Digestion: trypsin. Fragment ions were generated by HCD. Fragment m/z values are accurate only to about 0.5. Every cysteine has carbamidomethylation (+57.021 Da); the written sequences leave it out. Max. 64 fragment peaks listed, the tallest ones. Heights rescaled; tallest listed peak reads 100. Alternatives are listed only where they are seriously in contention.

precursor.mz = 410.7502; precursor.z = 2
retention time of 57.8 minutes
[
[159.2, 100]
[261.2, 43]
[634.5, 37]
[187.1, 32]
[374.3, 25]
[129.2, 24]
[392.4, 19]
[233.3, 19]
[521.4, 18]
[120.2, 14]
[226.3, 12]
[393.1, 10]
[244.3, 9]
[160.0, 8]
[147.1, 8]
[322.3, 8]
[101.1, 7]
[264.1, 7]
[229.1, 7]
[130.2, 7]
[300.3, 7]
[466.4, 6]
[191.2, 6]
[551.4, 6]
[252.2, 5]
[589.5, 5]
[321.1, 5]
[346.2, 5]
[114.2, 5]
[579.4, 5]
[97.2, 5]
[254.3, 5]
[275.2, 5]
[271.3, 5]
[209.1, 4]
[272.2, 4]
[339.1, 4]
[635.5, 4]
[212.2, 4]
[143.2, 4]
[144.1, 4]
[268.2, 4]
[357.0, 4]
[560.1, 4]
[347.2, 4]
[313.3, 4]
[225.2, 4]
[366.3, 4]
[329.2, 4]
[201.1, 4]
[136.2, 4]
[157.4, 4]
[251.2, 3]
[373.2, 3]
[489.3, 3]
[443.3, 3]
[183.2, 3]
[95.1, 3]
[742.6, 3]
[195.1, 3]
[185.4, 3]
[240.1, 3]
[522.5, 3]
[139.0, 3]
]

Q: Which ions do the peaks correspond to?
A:
- y2+ +NK, 261.2
- y3+ +L, 374.3
- y4+ +F, 521.4
- y5+ +L, 634.5
- b2+ +SV, 187.1
- b3+ +L, 300.3
- y1-H2O+, 129.2
- a2+, 159.2
- Imm-F, 120.2
- y4+ isotope, 522.5
- y5+ isotope, 635.5

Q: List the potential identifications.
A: SVLFLNK
Assignment confidence: confident, 99%

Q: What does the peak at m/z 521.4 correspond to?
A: What appears at m/z 521.4 is y4+, namely the last 4 residues (FLNK), charge 1+.

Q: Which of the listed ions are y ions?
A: y2, y3, y4 and y5.

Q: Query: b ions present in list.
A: b2 and b3.